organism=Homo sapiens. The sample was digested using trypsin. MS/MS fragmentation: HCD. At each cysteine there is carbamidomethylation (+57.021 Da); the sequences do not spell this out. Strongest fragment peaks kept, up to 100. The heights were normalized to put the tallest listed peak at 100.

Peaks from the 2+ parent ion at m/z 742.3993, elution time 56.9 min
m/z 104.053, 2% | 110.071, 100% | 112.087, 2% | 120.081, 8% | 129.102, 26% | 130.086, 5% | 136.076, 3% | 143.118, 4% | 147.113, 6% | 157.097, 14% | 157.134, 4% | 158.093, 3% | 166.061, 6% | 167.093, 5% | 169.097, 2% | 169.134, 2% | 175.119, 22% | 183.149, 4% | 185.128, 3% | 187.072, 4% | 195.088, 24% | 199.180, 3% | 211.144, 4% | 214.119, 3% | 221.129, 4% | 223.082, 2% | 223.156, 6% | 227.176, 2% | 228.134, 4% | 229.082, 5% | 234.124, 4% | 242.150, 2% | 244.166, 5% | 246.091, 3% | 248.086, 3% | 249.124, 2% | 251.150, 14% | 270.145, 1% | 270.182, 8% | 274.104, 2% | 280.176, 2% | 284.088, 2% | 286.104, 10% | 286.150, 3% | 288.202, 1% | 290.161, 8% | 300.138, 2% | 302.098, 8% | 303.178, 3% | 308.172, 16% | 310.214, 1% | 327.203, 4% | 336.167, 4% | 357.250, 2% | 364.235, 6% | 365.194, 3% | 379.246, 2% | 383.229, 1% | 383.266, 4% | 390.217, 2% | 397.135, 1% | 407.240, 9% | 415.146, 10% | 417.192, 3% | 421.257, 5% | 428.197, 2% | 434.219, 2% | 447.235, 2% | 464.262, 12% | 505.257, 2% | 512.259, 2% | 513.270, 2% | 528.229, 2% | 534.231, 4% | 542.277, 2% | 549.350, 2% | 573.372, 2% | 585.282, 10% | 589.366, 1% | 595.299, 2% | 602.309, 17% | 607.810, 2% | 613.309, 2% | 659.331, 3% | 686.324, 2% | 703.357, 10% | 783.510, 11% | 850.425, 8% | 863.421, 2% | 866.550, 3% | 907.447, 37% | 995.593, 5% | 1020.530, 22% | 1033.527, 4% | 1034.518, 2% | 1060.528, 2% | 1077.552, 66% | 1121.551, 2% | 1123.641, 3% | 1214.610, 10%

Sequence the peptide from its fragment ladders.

Converting the precursor at m/z 742.3993 (2+) to neutral mass gives 1482.784 Da.

y-ion series, C-terminus onward, starting at 19.018 (water plus a proton):
y1 175.119: +156.101 = R
y2 303.178: +128.059 = Q
y3 434.219: +131.041 = M
y4 505.257: +71.038 = A
y5 602.309: +97.052 = P
y6 703.357: +101.048 = T
y7 850.425: +147.068 = F
y8 907.447: +57.022 = G
y9 1020.530: +113.083 = L/I
y10 1077.552: +57.022 = G
y11 1214.610: +137.058 = H
Taking the last y ion from MH+ leaves 269.18 = possibly L/I + R (order not shown)

b series, read from the N-terminus, beginning at a proton (1.007):
b ion 157.097: +156.090 = possibly R, or G + V (order not shown)
b ion 270.182: +113.085 = L/I
b ion 407.240: +137.058 = H
b ion 464.262: +57.022 = G

So far the sequence reads {156.090}LHGLGFTPAMQR, with masses in place of the unread parts. L is written for L/I.

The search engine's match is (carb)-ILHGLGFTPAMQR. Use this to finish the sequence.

(carb)-I accounts for the 156.090 gap (calc. 156.090).
Its calculated mass is 1482.777 Da, and the precursor gives 1482.784.

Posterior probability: 99%
Matched peaks: 110.071 [imm H], 1077.552 [y(10)], 907.447 [y(8)], 129.102 [a(1)], 195.088 [int. HG], 1020.530 [y(9)], 175.119 [y(1)], 602.309 [y(5)], 308.172 [int. LHG], 157.097 [b(1)], 251.150 [int. LH], 464.262 [b(4)], 703.357 [y(6)], 585.282 [y(5)-NH3], 1214.610 [y(11)], 407.240 [b(3)], 120.081 [imm F], 270.182 [b(2)], 850.425 [y(7)], 223.156 [int. LH-CO], 421.257 [int. LHGL], 167.093 [int. HG-CO], 228.134 [int. GLG], 221.129 [int. FT-CO], 365.194 [int. HGLG], 286.150 [y(2)-NH3], 417.192 [y(3)-NH3], 303.178 [y(2)], 158.093 [y(1)-NH3], 428.197 [int. PAMQ], 1060.528 [y(10)-NH3], 379.246 [a(3)], 249.124 [int. FT], 434.219 [y(3)], 300.138 [int. PAM], 607.810 [y(11)++], 169.097 [int. PA], 104.053 [imm M], 505.257 [y(4)], 686.324 [y(6)-NH3], 112.087 [imm R-NH3], 270.145 [int. TPA]